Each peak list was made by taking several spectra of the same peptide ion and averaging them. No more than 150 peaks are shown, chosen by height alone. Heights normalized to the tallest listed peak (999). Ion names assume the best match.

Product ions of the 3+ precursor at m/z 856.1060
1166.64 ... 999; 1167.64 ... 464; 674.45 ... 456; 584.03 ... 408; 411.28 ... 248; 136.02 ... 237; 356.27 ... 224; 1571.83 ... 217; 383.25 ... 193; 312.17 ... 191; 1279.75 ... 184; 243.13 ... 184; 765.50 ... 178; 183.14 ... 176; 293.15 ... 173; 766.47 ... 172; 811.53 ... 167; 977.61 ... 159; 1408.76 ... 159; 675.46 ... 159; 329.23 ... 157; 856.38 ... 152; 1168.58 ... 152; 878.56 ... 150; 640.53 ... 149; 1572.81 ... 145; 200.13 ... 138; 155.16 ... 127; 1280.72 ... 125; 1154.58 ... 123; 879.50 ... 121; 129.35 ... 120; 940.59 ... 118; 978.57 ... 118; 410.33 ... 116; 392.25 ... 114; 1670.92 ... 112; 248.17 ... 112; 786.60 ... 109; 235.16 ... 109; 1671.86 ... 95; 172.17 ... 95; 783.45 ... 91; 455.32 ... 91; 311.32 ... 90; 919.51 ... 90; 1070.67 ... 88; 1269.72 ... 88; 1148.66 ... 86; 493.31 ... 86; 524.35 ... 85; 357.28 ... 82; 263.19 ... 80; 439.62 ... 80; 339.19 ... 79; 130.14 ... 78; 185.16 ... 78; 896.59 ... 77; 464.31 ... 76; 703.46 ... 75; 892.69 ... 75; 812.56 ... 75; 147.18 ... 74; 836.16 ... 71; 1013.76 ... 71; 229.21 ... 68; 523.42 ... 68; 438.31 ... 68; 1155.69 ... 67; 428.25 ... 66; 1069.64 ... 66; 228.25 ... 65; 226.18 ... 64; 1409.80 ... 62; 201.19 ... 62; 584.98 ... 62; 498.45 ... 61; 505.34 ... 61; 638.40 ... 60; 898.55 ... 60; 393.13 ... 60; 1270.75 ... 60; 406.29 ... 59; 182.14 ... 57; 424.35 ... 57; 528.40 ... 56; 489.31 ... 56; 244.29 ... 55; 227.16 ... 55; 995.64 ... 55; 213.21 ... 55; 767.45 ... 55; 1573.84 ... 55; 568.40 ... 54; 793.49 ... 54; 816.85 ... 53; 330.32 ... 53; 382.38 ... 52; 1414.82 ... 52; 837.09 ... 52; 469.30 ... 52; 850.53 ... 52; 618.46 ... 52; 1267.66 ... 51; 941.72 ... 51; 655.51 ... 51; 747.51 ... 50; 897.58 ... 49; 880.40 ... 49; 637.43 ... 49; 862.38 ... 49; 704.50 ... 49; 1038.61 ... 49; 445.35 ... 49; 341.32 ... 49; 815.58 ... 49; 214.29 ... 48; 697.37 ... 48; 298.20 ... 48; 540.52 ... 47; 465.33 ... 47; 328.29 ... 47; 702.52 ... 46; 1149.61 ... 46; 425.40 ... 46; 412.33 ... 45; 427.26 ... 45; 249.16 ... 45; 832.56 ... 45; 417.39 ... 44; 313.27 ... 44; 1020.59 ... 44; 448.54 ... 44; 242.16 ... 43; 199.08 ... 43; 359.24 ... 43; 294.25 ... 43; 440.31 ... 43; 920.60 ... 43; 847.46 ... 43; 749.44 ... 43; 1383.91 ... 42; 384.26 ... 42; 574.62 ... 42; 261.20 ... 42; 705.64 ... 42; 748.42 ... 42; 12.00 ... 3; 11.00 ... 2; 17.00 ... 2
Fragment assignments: y1 at 147.18, y2 at 248.17, y4 at 464.31, y6 at 674.45, y7 at 811.53, y8 at 940.59, y9 at 1069.64, y10 at 1166.64, y10(2+) at 584.03, y11 at 1279.75, y11(2+) at 640.53, y12 at 1408.76, y13 at 1571.83, y13(2+) at 786.60, y14 at 1670.92, y14(2+) at 836.16, y15(2+) at 892.69, y17(2+) at 1013.76, b2 at 200.13, b3 at 329.23, b4 at 428.25, b6 at 655.51, b7 at 783.45, b7(2+) at 392.25, b8 at 896.59, b13(2+) at 749.44, y3-H2O at 359.24, y7-H2O at 793.49, y10-H2O at 1148.66, b2-H2O at 182.14, b2-NH3 at 183.14, b3-NH3 at 312.17, b4-H2O at 410.33, b4-NH3 at 411.28, b5-H2O at 523.42, b5-NH3 at 524.35, b6-H2O at 637.43, b7-H2O at 765.50, b9-H2O at 977.61, b11-H2O at 1269.72, a2 at 172.17, b8-H2O or b15(2+) at 878.56, Y immonium at 136.02, b4-NH3 iso1 at 412.33, y6 iso1 at 675.46, y7 iso1 at 812.56, b8 iso1 at 897.58, y8 iso1 at 941.72, y10 iso1 at 1167.64, y11 iso1 at 1280.72, y12 iso1 at 1409.80, y13 iso1 at 1572.81, y14 iso1 at 1671.86
Likeliest peptide: QAEVLNQIVYELPEEHPLSETK 0.99
Calculated mass: 2565.2962 Da
Intensity explained: 54%
Backbone bonds with an ion: 18 of 21
Stretches of unproven order: Q1-A2, P17-L18, S19-E20

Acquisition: Taxon: Zea mays. Fragmentation mode: HCD. Fragment masses are of low resolution, good to about 0.5 m/z.